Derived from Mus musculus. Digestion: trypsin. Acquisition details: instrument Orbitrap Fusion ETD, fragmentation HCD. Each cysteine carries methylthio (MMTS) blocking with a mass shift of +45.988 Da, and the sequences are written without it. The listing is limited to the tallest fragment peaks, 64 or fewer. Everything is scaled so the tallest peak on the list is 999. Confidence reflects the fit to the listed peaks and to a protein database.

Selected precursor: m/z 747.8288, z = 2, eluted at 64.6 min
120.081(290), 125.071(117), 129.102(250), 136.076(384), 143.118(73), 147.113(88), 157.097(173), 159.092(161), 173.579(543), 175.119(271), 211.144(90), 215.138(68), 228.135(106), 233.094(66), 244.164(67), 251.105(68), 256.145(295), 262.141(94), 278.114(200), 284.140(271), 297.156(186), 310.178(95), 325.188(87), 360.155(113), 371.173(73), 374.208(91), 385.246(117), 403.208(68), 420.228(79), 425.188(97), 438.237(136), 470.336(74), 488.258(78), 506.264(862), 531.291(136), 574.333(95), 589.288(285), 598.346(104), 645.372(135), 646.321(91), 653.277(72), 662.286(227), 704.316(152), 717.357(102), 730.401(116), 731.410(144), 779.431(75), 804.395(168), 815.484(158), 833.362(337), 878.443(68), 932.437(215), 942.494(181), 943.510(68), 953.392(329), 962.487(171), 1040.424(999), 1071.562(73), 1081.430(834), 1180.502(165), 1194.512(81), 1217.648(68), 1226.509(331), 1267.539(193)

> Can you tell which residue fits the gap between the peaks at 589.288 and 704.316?
The gap is 115.028, which matches aspartate (D), residue mass 115.027.

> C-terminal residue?
Residue: arginine (R).

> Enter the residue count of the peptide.
A total of 13 residues.

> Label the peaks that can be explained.
y1 +R = 175.119, y3 +NN = 403.208, y4 +W = 589.288, y5 +D = 704.316, y6 +E = 833.362, y7 +V = 932.437, y8 +C = 1081.430, y9 +V = 1180.502, y10 +S = 1267.539, b2 +GV = 157.097, b3 +A = 228.135, b4-H2O = 297.156, a2 = 129.102, imm(W) = 159.092

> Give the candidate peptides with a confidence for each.
GVASVCVEDWNNR (near certain)
Probably co-isolated: GLPWSCSADEVQR (2+), giving y4 = 531.291, y5 = 646.321, y6 = 717.357, y7 = 804.395, y8 = 953.392, y9 = 1040.424, y10 = 1226.509